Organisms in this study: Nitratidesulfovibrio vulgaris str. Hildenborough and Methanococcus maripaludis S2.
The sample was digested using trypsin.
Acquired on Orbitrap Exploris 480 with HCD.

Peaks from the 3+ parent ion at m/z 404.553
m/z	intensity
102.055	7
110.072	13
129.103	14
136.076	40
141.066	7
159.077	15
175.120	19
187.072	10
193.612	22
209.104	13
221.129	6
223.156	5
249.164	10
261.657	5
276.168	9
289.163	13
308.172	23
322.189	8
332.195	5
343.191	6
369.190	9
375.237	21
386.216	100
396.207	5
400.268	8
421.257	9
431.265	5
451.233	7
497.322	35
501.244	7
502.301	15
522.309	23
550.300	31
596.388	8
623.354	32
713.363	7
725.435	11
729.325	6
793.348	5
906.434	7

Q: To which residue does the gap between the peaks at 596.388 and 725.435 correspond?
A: The separation is 129.047, consistent with glutamate (E) at residue mass 129.043.

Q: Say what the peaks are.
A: 175.12 (y1); 400.27 (y3); 497.32 (y4); 249.16 (y4 2+); 596.39 (y5); 725.44 (y6); 159.08 (b2); 141.07 (b2-H2O); 102.06 (imm E)

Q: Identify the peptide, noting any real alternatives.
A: TGDNVEVPPKR
Confidence in the match: very strong
Probable second peptide in the scan: VAHIEYDPNR (3+, m/z 405.21): 289.16 (y2); 308.17 (b3); 386.22 (y3); 421.26 (b4); 501.24 (y4); 550.30 (b5); 713.36 (b6); 793.35 (y6); 906.43 (y7)